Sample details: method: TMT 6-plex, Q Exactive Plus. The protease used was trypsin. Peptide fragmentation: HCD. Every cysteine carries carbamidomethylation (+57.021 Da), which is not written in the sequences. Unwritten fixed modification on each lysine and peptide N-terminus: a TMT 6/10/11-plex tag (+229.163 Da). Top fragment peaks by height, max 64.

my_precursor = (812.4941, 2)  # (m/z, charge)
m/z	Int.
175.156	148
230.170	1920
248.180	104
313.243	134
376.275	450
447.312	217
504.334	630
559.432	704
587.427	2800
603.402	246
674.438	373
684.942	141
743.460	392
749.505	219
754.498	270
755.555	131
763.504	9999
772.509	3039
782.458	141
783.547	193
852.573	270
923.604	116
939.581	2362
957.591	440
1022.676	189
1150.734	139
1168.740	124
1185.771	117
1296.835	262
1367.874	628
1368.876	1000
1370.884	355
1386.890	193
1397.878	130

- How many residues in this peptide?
  The peptide has 9 residues.

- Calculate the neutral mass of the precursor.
  The calculation (m/z − 1.00728) × 2 returns 1622.974 Da.

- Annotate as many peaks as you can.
  376.275  y1 +K
447.312  y2 +A
504.334  y3 +G
603.402  y4 +V
674.438  y5 +A
587.427  b1 +K
783.547  b3 +PV
743.460  y6-H3PO4
939.581  y8-H3PO4
852.573  b4-H3PO4
923.604  b5-H3PO4
1022.676  b6-H3PO4
1150.734  b8-H3PO4
559.432  a1
755.555  a3
763.504  precursor-H3PO4²⁺
230.170  cleaved tag

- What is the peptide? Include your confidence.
  KPVS(ph)AVGAK
Certainty: 99%

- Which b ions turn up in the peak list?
  b1 and b3.

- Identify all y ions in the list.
  y1, y2, y3, y4 and y5.

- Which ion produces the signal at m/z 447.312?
  Ion y2 is the peak at m/z 447.312: the last 2 residues (AK), charge 1+.

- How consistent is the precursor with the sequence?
  The calculated m/z is 812.4937, so the error is +0.4 ppm.